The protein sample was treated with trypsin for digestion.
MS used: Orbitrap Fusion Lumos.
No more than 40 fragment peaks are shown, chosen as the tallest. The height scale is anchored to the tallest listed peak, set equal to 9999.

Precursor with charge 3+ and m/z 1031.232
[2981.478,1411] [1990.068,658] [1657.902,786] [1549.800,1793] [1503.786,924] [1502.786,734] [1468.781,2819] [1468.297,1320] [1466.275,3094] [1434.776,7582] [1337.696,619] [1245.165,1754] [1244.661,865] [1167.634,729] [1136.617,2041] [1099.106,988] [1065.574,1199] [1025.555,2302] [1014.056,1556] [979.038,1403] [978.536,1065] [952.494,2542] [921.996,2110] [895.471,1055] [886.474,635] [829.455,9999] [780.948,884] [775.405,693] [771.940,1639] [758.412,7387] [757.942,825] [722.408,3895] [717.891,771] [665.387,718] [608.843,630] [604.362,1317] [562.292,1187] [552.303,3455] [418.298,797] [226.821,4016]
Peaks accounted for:
ion	m/z
y6	562.292
y8	758.412
y9	895.471
y10	952.494
y11	1065.574
y12	1136.617
y16	1434.776
y16^2	717.891
y17	1549.800
y17^2	775.405
y25^2	1244.661
y27^2	1337.696
b1	418.298
b3	604.362
b7^2	552.303
b8^2	608.843
b9^2	665.387
b10^2	722.408
b11^2	771.940
b12	1657.902
b12^2	829.455
b14^2	886.474
b15^2	921.996
b16^2	978.536
b17^2	1014.056
b19^2	1099.106
b20^2	1167.634
precursor-NH3^3	1025.555
b16^2 isotope	979.038
y25^2 isotope	1245.165
Top candidate: (tmtpro)-IGEIRDDILNVN(deam)GGAIALGHPVGATGTR, probability 99%
Calculated monoisotopic mass: 3090.6747 Da
Taxon: Bdellovibrio bacteriovorus
Order not shown by the fragments: G2-E3, I4-D7, P21-V22, G23-R28